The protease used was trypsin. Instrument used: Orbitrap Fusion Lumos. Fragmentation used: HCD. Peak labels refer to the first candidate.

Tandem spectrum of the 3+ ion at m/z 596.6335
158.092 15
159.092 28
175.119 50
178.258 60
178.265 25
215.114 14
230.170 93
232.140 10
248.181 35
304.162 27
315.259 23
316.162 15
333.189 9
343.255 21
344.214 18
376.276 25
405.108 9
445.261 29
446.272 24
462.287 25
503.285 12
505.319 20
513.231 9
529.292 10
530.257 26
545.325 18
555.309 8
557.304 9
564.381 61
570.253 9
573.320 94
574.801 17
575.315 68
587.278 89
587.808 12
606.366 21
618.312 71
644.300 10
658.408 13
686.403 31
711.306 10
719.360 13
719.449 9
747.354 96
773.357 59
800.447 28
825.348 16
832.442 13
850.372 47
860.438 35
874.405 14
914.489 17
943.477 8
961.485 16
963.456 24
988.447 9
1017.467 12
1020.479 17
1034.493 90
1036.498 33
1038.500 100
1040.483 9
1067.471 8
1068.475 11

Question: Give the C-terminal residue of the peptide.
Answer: Arginine, symbol R.

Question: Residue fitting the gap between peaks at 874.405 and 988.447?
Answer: The gap is 114.042, which matches asparagine (N), residue mass 114.043.

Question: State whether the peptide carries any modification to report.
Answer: Yes, this peptide has a TMT 6/10/11-plex tag on the N-terminus.

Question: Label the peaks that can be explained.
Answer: y1 (175.119), y2 (304.162), y4 (530.257), y5 (587.278), y6 (773.357), y7 (874.405), y8 (988.447), b1 (344.214), b2 (445.261), b3 (573.320), b4 (686.403), b5 (800.447), b6 (914.489), y1-NH3 (158.092), y4-NH3 (513.231), y5-NH3 (570.253), b3-H2O (555.309), a3 (545.325), a4 (658.408), immonium W (159.092), intact tag (230.170)

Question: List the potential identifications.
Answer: (+229.16)-NTQINNTWGPEER (confidence 99%)
Probably co-isolated: (+229.16)-IC(+57.02)DEITGR [z=2] - y2 (232.140), y3 (333.189), y4 (446.272), b2 (503.285), y5 (575.315), b3 (618.312), b4 (747.354), y7 (850.372), b5 (860.438), b6 (961.485)